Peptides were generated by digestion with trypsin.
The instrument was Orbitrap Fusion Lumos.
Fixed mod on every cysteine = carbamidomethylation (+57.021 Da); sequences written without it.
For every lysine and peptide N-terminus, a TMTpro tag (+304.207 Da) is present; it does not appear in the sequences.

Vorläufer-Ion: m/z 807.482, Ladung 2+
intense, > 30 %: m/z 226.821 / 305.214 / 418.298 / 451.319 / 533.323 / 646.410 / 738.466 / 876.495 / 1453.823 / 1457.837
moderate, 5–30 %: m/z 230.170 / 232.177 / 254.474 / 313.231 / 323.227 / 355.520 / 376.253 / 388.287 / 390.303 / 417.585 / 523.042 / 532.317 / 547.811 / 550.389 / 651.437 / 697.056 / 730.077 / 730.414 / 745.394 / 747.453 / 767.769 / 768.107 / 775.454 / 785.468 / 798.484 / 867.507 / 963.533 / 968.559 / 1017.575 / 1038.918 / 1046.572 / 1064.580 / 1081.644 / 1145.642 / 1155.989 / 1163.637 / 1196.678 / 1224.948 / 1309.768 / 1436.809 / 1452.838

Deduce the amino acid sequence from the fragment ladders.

Since the precursor at m/z 807.482 has charge 2+, its neutral mass is 1612.949 Da.

y series, read from the C-terminus, starting from water plus a proton (19.018):
y1 451.319: +432.301 = K(+304.21)
y2 550.389: +99.070 = V
y3 651.437: +101.048 = T
y4 738.466: +87.029 = S
y5 867.507: +129.041 = E
y6 968.559: +101.052 = T
y7 1081.644: +113.085 = L/I
y8 1196.678: +115.034 = D
What is left from the last y ion to MH+: 417.28 = L/I with the terminal +304.21

In the b series, reading runs from the N-terminus and begins at a proton (1.007):
b1 418.298: +417.291 = L/I with the terminal +304.21
b2 533.323: +115.025 = D
b3 646.410: +113.087 = L/I
b4 747.453: +101.043 = T
b5 876.495: +129.042 = E
b6 963.533: +87.038 = S
b7 1064.580: +101.047 = T
b8 1163.637: +99.057 = V
How far from the last b ion to MH+ minus water? 432.31 = K(+304.21)

The peptide assignment is LDITESTVK, for which the calculated mass is 1612.953 Da. The masses do not tell L from I, so that choice is not read from the ladders.

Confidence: 0.99
Peak labels: 451.319 (y1); 533.323 (b2); 418.298 (b1); 738.466 (y4); 876.495 (b5); 646.410 (b3); 305.214 (cleaved tag); 968.559 (y6); 963.533 (b6); 1081.644 (y7); 1064.580 (b7); 1046.572 (b7-H2O); 1145.642 (b8-H2O); 550.389 (y2); 1196.678 (y8); 651.437 (y3); 867.507 (y5); 747.453 (b4); 1163.637 (b8); 390.303 (a1); 798.484 (precursor-H2O²⁺); 532.317 (y7-H2O²⁺)